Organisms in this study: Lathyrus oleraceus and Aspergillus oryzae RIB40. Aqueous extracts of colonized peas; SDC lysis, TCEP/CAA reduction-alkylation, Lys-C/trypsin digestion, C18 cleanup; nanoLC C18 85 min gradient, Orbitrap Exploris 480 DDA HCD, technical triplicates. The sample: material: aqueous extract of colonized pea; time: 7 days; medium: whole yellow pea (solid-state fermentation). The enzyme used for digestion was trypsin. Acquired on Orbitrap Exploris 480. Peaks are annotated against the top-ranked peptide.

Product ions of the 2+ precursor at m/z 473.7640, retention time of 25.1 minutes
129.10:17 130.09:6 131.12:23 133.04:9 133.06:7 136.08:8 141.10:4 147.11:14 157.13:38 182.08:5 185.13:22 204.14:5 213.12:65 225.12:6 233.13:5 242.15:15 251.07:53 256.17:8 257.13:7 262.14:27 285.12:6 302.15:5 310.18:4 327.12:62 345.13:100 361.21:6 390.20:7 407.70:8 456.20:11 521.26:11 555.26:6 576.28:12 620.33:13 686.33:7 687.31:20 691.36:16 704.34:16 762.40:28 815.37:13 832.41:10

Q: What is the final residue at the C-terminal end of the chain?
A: K = lysine.

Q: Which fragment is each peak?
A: 147.11 [y1], 204.14 [y2], 521.26 [y5], 620.33 [y6], 691.36 [y7], 762.40 [y8], 185.13 [b2], 256.17 [b3], 129.10 [y1-18], 130.09 [y1-17], 302.15 [y6-17^2+], 157.13 [a2], 242.15 [int AAV]

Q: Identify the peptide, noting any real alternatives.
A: ALAAVTTDGK, probability 99%